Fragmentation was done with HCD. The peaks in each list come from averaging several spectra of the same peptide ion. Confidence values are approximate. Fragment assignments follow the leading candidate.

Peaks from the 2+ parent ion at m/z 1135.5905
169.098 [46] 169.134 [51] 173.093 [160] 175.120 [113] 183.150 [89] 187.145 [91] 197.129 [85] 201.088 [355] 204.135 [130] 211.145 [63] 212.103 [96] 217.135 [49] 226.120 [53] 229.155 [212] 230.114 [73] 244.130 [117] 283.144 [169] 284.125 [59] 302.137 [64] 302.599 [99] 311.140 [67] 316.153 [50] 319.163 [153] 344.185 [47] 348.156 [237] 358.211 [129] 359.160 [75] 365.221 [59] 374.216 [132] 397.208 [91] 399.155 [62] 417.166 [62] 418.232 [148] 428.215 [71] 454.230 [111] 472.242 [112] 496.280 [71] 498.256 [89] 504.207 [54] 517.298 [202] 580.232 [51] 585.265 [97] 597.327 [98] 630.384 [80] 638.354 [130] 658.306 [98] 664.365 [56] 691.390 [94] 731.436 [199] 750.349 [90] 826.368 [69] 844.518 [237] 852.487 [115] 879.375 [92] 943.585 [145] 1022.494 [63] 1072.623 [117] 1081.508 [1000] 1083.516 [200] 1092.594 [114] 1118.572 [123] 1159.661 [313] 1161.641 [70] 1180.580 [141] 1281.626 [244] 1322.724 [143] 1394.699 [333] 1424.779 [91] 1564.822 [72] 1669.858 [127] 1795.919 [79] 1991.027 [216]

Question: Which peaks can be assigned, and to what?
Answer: 204.135 -> y2; 302.137 -> y3-NH3; 316.153 -> internal-SEV; 319.163 -> y3; 348.156 -> internal-AEF; 418.232 -> y4; 517.298 -> y5; 630.384 -> y6; 731.436 -> y7; 844.518 -> y8; 943.585 -> y9; 1072.623 -> y10; 1159.661 -> y11; 1322.724 -> y12; 1669.858 -> y15

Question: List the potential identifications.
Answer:
  NMQVKAEFYSEVLTIVVDGK: 99%

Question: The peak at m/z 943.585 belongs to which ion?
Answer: m/z 943.585 corresponds to y9, i.e. the last 9 residues (VLTIVVDGK), charge 1+.

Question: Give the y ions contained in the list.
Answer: y2, y3, y4, y5, y6, y7, y8, y9, y10, y11, y12 and y15.